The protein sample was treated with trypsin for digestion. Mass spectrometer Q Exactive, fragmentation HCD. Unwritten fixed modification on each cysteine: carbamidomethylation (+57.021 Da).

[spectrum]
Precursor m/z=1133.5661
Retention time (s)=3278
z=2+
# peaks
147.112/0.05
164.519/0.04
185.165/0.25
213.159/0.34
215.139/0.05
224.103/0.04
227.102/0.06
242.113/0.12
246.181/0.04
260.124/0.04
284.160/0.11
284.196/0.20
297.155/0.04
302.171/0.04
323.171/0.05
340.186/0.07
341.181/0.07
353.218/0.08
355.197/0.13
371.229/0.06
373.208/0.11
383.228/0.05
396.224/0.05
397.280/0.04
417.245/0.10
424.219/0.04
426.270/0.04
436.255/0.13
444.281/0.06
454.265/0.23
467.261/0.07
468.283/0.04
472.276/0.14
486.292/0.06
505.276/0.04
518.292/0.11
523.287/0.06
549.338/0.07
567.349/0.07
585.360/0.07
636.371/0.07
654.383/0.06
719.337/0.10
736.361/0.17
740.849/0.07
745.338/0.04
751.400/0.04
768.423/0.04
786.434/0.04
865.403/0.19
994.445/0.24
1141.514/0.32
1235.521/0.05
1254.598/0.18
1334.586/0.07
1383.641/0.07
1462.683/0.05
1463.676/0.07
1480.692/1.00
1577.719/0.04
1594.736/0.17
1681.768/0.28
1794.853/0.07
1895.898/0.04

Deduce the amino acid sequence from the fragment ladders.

The 2+ precursor ion, m/z 1133.5661, has neutral mass 2265.118 Da.

y series, C-terminal end first, starting from the mass of water plus a proton (19.018):
y1 147.112: +128.094 = K
y2 246.181: +99.069 = V
y4 417.245: +171.064 = possibly G + N (order not shown)
y5 518.292: +101.047 = T
y? 736.361: +218.069 = possibly A + M(+15.99), or M + S (order not shown)
y? 865.403: +129.042 = E
y? 994.445: +129.042 = E
y? 1141.514: +147.069 = F
y? 1254.598: +113.084 = L/I
y? 1383.641: +129.043 = E
y? 1480.692: +97.051 = P
y? 1594.736: +114.044 = N
y? 1681.768: +87.032 = S
y? 1794.853: +113.085 = L/I
y? 1895.898: +101.045 = T
From the final y ion to the whole peptide (MH+): 370.23 = a gap that this step does not resolve

b-ion series, N-terminus onward, starting at 1.007 (a proton):
b2 213.159: +212.152 = possibly L/I + V (order not shown)
b3 284.196: +71.037 = A
b4 371.229: +87.033 = S
b5 472.276: +101.047 = T
b6 585.360: +113.084 = L/I
b8 786.434: +201.074 = possibly N + S (order not shown)

From these steps alone: {212.152}ASTLSNPELFEE{218.069}T{171.064}VK. L = Leu or Ile.

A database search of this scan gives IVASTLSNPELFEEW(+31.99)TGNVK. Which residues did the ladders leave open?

- IV: calculated 212.152, observed 212.152
- W(+31.99): calculated 218.069, observed 218.069
- GN: calculated 171.064, observed 171.064
Calculated mass 2265.116 Da; observed 2265.118 Da.

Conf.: 0.90
Matched peaks: 1480.692 -> y(12), 213.159 -> b(2), 1141.514 -> y(9), 1681.768 -> y(14), 185.165 -> a(2), 994.445 -> y(8), 454.265 -> b(5)-H2O, 284.196 -> b(3), 865.403 -> y(7), 1254.598 -> y(10), 1594.736 -> y(13), 736.361 -> y(6), 472.276 -> b(5), 242.113 -> AST-H2O internal, 373.208 -> ASTL internal, 284.160 -> STL-H2O internal, 518.292 -> y(5), 417.245 -> y(4), 719.337 -> y(6)-NH3, 353.218 -> b(4)-H2O, 585.360 -> b(6), 567.349 -> b(6)-H2O, 1463.676 -> y(12)-NH3, 740.849 -> y(12)++, 1794.853 -> y(15), 1383.641 -> y(11), 340.186 -> PEL internal, 444.281 -> a(5), 227.102 -> PE internal, 654.383 -> b(7)-H2O, 371.229 -> b(4), 147.112 -> y(1), 1462.683 -> y(12)-H2O, 215.139 -> TL internal, 786.434 -> b(8), 302.171 -> STL internal, 768.423 -> b(8)-H2O, 260.124 -> AST internal, 1577.719 -> y(13)-NH3, 1895.898 -> y(16), 745.338 -> PELFEE internal, 246.181 -> y(2)